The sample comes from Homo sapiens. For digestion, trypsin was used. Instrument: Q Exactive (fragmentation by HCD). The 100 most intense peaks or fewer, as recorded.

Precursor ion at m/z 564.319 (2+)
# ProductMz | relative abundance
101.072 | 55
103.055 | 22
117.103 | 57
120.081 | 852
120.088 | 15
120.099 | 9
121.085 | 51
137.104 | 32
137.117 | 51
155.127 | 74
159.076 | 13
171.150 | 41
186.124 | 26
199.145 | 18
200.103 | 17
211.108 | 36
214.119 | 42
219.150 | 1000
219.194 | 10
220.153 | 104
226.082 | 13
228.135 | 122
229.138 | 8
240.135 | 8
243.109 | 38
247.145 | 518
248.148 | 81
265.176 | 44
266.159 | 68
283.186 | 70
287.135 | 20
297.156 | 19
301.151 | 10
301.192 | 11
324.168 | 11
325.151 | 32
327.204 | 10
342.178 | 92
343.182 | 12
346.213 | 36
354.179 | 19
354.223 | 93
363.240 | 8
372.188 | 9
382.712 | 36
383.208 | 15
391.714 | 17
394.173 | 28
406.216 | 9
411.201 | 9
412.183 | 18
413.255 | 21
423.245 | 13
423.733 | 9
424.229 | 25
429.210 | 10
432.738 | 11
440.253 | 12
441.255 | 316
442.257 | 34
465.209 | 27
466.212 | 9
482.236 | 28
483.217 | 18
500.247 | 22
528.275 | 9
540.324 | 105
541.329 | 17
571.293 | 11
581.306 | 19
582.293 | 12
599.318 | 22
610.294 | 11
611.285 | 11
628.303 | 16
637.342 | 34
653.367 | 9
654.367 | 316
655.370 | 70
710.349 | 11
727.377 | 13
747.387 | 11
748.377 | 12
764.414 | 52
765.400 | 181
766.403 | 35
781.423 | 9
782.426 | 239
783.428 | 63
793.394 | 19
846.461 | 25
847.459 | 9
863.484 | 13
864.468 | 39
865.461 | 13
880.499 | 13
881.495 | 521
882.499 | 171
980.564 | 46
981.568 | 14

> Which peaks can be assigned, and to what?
{"101.07": "immonium Q", "120.08": "immonium F", "121.09": "immonium F isotope", "137.12": "y1-H2O+", "155.13": "y1+", "159.08": "SA internal", "171.15": "VV-CO internal", "186.12": "NV-CO internal", "199.15": "VV internal", "200.10": "AQ internal", "214.12": "NV internal", "219.15": "a2+", "220.15": "a2+ isotope", "228.14": "VQ internal", "229.14": "VQ internal isotope", "243.11": "QN internal", "247.15": "b2+", "248.15": "b2+ isotope", "265.18": "y2-H2O+", "266.16": "y2-NH3+", "283.19": "y2+", "287.14": "SAQ internal", "301.15": "NVS internal", "327.20": "VVQ internal", "342.18": "VQN internal", "343.18": "VQN internal isotope", "346.21": "b3+", "354.22": "y3+", "372.19": "NVSA internal", "382.71": "y7-H2O++", "391.71": "y7++", "423.25": "y4-H2O+", "424.23": "y4-NH3+", "429.21": "QNVS internal", "432.74": "y8-NH3++", "441.26": "y4+", "442.26": "y4+ isotope", "540.32": "y5+", "541.33": "y5+ isotope", "571.29": "b5-NH3+", "637.34": "y6-NH3+", "654.37": "y6+", "655.37": "y6+ isotope", "764.41": "y7-H2O+", "765.40": "y7-NH3+", "766.40": "y7-NH3+ isotope", "782.43": "y7+", "783.43": "y7+ isotope", "863.48": "y8-H2O+", "864.47": "y8-NH3+", "881.50": "y8+", "882.50": "y8+ isotope", "980.56": "y9+", "981.57": "y9+ isotope"}

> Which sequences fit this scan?
1. FVVQNVSAQK(+8.01) (almost certain, 99%)

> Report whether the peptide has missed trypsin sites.
None were missed.

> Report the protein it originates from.
Heat shock protein 105 kDa (HSPH1, Q92598), residues 462 to 471.

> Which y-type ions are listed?
y1, y2, y3, y4, y5, y6, y7, y8 and y9.

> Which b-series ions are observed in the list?
b2 and b3.